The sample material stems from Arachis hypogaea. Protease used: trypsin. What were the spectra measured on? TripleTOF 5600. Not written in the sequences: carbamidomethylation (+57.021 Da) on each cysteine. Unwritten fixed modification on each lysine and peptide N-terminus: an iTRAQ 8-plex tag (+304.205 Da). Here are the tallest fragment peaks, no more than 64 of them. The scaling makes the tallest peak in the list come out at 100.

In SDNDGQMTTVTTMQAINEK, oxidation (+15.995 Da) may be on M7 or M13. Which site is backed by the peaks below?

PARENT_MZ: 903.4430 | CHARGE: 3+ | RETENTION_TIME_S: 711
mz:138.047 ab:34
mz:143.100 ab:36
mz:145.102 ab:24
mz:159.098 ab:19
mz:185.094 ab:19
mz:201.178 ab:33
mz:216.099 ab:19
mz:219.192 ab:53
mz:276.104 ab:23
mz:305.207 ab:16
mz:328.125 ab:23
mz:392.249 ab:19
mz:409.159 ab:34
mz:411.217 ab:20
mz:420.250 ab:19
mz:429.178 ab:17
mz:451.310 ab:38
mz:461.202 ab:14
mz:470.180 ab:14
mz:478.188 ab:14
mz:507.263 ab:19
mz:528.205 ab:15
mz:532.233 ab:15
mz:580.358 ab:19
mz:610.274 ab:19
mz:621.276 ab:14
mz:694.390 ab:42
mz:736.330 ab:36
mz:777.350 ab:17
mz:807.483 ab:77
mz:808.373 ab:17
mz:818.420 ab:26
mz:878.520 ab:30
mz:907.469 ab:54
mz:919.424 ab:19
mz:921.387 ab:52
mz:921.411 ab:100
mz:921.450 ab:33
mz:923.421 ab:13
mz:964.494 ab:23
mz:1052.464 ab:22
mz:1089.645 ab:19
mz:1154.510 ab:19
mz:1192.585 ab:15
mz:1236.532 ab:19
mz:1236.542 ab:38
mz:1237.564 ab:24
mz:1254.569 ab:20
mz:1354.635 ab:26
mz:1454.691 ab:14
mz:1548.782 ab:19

For b7 at 1052.464, b9 at 1254.569 and b11 at 1454.691, M13 gives a match and placement on M7 gives none. The site is M13, that is, SDNDGQMTTVTTM(ox)QAINEK.

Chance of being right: 98%
Matched peaks:
921.41: b6
807.48: y4
694.39: y3
451.31: y1
1236.54: b9-H2O
736.33: b4
878.52: y5
1052.46: b7
1254.57: b9
580.36: y2
392.25: b1
507.26: b2
1454.69: b11